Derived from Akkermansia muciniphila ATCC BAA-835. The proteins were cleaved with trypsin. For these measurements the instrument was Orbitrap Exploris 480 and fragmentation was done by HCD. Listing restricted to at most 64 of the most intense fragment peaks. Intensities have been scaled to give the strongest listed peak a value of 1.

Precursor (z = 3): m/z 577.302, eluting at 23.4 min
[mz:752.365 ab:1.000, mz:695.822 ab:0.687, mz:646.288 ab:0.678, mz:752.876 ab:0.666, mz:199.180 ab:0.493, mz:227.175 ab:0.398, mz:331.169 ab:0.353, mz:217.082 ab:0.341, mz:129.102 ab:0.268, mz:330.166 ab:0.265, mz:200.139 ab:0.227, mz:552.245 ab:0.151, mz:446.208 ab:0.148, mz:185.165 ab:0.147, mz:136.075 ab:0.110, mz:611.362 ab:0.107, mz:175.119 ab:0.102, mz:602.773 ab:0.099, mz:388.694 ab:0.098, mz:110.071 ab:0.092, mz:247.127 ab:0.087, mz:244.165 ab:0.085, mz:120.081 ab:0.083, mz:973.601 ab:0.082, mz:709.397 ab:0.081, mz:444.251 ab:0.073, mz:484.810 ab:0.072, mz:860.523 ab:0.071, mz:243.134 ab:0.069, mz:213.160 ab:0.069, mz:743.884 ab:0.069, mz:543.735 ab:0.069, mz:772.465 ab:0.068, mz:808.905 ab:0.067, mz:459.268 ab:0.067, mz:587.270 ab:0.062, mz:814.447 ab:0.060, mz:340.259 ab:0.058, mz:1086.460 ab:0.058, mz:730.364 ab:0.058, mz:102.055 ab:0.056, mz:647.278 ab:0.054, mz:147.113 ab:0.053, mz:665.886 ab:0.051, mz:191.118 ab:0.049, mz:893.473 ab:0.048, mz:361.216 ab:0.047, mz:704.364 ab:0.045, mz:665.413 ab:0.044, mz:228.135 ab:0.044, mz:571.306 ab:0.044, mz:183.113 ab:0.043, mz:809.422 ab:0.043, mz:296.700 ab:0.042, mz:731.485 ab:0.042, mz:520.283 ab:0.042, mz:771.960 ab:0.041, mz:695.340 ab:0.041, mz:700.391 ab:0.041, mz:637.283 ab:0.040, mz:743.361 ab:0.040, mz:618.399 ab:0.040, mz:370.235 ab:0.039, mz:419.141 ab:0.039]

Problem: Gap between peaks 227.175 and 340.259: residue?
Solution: The step is 113.084; leucine or isoleucine (L/I) has residue mass 113.084 and matches it.

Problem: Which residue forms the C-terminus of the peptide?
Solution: Arginine, symbol R.

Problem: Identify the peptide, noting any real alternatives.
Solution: {"LIIVSTPDDEARNMR": "99%"}

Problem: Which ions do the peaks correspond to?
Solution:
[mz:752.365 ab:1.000 [y13(2+)], mz:695.822 ab:0.687 [y12(2+)], mz:646.288 ab:0.678 [y11(2+)], mz:752.876 ab:0.666 [?], mz:199.180 ab:0.493 [a2], mz:227.175 ab:0.398 [b2], mz:331.169 ab:0.353 [?], mz:217.082 ab:0.341 [?], mz:129.102 ab:0.268 [?], mz:330.166 ab:0.265 [?], mz:200.139 ab:0.227 [?], mz:552.245 ab:0.151 [y9(2+)], mz:446.208 ab:0.148 [y7(2+)], mz:185.165 ab:0.147 [internal-IV-28], mz:136.075 ab:0.110 [?], mz:611.362 ab:0.107 [?], mz:175.119 ab:0.102 [y1], mz:602.773 ab:0.099 [y10(2+)], mz:388.694 ab:0.098 [y6(2+)], mz:110.071 ab:0.092 [?], mz:247.127 ab:0.087 [?], mz:244.165 ab:0.085 [?], mz:120.081 ab:0.083 [?], mz:973.601 ab:0.082 [?], mz:709.397 ab:0.081 [?], mz:444.251 ab:0.073 [?], mz:484.810 ab:0.072 [?], mz:860.523 ab:0.071 [?], mz:243.134 ab:0.069 [?], mz:213.160 ab:0.069 [internal-IV], mz:743.884 ab:0.069 [?], mz:543.735 ab:0.069 [y9-17(2+)], mz:772.465 ab:0.068 [?], mz:808.905 ab:0.067 [y14(2+)], mz:459.268 ab:0.067 [?], mz:587.270 ab:0.062 [?], mz:814.447 ab:0.060 [?], mz:340.259 ab:0.058 [b3], mz:1086.460 ab:0.058 [y9-17], mz:730.364 ab:0.058 [?], mz:102.055 ab:0.056 [imm(E)], mz:647.278 ab:0.054 [?], mz:147.113 ab:0.053 [?], mz:665.886 ab:0.051 [?], mz:191.118 ab:0.049 [?], mz:893.473 ab:0.048 [?], mz:361.216 ab:0.047 [?], mz:704.364 ab:0.045 [b13-17(2+)], mz:665.413 ab:0.044 [?], mz:228.135 ab:0.044 [?], mz:571.306 ab:0.044 [?], mz:183.113 ab:0.043 [?], mz:809.422 ab:0.043 [?], mz:296.700 ab:0.042 [?], mz:731.485 ab:0.042 [?], mz:520.283 ab:0.042 [?], mz:771.960 ab:0.041 [?], mz:695.340 ab:0.041 [?], mz:700.391 ab:0.041 [?], mz:637.283 ab:0.040 [y11-18(2+)], mz:743.361 ab:0.040 [y13-18(2+)], mz:618.399 ab:0.040 [?], mz:370.235 ab:0.039 [?], mz:419.141 ab:0.039 [?]]

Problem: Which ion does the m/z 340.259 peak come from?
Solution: Ion: b3. m/z: 340.259. Corresponds to the first 3 residues (LII), charge 1+.

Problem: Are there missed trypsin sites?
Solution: 1, C-terminal to R12.

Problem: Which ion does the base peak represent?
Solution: Ion: y13(2+). m/z: 752.365. Corresponds to the last 13 residues (IVSTPDDEARNMR), charge 2+.

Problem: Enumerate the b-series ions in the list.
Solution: b2 and b3.